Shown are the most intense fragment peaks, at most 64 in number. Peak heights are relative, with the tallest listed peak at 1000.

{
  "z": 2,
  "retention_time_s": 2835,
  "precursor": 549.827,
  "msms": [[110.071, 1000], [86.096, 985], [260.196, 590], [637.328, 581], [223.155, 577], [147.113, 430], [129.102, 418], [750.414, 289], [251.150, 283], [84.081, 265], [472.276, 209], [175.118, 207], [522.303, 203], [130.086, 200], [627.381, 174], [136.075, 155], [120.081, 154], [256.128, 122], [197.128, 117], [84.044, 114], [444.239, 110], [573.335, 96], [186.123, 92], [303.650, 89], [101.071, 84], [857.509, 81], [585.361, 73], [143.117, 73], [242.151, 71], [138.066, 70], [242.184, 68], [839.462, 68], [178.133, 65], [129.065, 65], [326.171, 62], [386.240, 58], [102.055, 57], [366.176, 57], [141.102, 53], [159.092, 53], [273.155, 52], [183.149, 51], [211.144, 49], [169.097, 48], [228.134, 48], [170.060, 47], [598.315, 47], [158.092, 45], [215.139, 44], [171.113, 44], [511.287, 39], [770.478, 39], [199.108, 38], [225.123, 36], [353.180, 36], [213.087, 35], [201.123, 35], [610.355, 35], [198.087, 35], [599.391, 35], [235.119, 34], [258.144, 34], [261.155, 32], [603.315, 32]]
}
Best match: AGLSK(cam)LPDLK (90%)
Formula: C49H87N13O15 | Explained intensity: 43% | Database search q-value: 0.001 | From protein: Mitochondrial import receptor subunit TOM20 homolog (TOMM20, Q15388) | Residues: 52-61 | Organism: Homo sapiens | Neutral mass: 1097.639 Da
Marked peaks: y1 147.11; y2 260.20; y4 472.28; y5 585.36; y6 770.48; y7 857.51; b2 129.07; b3 242.15; b6 627.38; b8 839.46; y1-H2O 129.10; y1-NH3 130.09; y2-H2O 242.18; b6-NH3 610.36; a2 101.07; a6 599.39; GLS internal 258.14; LPD internal 326.17; LSK(cam) internal 386.24; K(cam)LPD internal 511.29; K-NH3 immonium 84.08; L/I immonium 86.10

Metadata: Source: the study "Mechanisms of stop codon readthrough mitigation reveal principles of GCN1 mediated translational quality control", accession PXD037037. The study's record names Caenorhabditis elegans and Homo sapiens. Digested with trypsin. Acquisition: HCD on Q Exactive HF.